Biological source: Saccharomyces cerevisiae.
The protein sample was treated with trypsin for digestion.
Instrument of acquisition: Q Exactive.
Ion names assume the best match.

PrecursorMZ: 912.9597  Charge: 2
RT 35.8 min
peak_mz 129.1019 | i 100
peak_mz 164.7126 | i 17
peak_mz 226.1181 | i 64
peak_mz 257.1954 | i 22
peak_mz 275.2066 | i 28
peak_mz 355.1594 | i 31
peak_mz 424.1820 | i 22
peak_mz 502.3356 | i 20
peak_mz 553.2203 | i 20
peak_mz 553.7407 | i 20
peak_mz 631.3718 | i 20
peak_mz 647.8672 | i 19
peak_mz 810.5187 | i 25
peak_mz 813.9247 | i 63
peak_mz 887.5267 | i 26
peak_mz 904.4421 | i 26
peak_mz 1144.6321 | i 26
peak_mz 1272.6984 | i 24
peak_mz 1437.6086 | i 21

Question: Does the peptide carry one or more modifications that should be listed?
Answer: Yep: cyclisation to pyroglutamate on the N-terminus.

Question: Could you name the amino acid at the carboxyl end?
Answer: Residue: lysine (K).

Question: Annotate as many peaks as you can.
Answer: 129.1019: y1-H2O+ | 226.1181: int PQ | 257.1954: y2-H2O+ | 275.2066: y2+ | 355.1594: int PQE | 424.1820: b4+ | 502.3356: y4+ | 553.2203: b5+ | 631.3718: y5+ | 813.9247: y13++ | 887.5267: y7+ | 904.4421: parent-NH3++ | 1144.6321: y9+ | 1272.6984: y10+ | 1437.6086: b12+

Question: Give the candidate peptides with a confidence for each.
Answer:
  [Gln->pyro-Glu]-QSPQEQEQKQENLKK (near certain, 99%)

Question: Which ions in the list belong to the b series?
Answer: b4, b5 and b12.

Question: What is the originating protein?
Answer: High-affinity glutamine permease (GNP1, P48813), residues 133 to 147.